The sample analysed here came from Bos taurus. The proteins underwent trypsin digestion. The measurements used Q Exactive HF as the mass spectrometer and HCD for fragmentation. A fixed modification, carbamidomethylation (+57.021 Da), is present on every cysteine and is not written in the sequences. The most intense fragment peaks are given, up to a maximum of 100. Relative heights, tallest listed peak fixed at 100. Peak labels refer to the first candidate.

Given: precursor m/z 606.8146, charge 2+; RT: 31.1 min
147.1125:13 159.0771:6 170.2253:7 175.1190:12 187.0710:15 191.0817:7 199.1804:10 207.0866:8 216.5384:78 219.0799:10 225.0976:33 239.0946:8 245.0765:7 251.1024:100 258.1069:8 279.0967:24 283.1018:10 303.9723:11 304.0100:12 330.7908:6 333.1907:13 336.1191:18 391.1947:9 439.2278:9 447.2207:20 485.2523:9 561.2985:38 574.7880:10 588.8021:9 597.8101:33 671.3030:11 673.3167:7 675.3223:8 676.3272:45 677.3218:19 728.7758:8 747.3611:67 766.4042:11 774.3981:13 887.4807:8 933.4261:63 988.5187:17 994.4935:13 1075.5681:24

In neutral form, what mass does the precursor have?
It comes to 1211.615 Da, via (m/z − 1.00728) × 2.

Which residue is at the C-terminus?
K, lysine.

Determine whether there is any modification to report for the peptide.
No, there is none to report.

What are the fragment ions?
147.1125 y1 +K; 447.2207 y4 +AND; 675.3223 y6 +LD; 774.3981 y7 +V; 887.4807 y8 +I; 988.5187 y9 +T; 1075.5681 y10 +S; 225.0976 b2 +HS; 439.2278 b4 +TI; 766.4042 b7 +VLD; 207.0866 b2-H2O; 597.8101 precursor-H2O(2+)

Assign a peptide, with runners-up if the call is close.
HSTIVLDANDK - 99%
Apparently also in the isolation window: DYGEADGLSER, charge 2, m/z 606.26; its peaks: 175.1190 y1; 279.0967 b2; 336.1191 b3; 391.1947 y3; 561.2985 y5; 676.3272 y6; 747.3611 y7; 933.4261 y9